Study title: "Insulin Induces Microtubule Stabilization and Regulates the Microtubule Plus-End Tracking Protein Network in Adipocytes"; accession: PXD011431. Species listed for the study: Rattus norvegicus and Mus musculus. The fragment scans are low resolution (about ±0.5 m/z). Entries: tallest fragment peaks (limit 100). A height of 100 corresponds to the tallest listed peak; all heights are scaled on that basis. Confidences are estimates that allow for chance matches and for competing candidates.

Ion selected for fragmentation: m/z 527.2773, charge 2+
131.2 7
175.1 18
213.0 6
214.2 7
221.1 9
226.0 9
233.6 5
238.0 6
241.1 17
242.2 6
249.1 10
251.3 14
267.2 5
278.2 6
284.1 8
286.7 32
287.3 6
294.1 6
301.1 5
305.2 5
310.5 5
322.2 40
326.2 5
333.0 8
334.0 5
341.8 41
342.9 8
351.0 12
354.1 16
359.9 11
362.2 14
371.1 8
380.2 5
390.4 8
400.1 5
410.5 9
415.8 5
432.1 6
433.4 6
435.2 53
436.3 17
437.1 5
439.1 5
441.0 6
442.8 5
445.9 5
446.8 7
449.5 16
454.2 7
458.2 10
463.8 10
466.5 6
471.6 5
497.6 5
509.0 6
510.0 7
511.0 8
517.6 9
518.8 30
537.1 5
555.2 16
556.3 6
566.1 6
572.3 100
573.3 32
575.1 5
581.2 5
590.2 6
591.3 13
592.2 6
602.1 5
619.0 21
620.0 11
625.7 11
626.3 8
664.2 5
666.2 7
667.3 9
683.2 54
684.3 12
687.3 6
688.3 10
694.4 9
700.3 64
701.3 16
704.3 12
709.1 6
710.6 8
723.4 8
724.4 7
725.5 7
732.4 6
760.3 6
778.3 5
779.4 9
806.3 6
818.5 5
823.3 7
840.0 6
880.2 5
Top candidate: (-17.03)-QEIQHLFR
Estimated probability: 99%
Modified residues: ammonia loss on the N-terminus
Mass error: -0.3 ppm
Matched intensity: 41%
Measured neutral mass: 1052.540 Da
Order not shown by the fragments: Q1-E2
Peaks accounted for: y1 at 175.1; y2 at 322.2; y3 at 435.2; y4 at 572.3; y4²⁺ at 286.7; y5 at 700.3; b2 at 241.1; b3 at 354.1; b6 at 732.4; y4-NH3 at 555.2; a2 at 213.0; a3 at 326.2; a4 at 454.2; a5 at 591.3; a6 at 704.3; y3 M+1 at 436.3; y4-NH3 M+1 at 556.3; y4 M+1 at 573.3; y5 M+1 at 701.3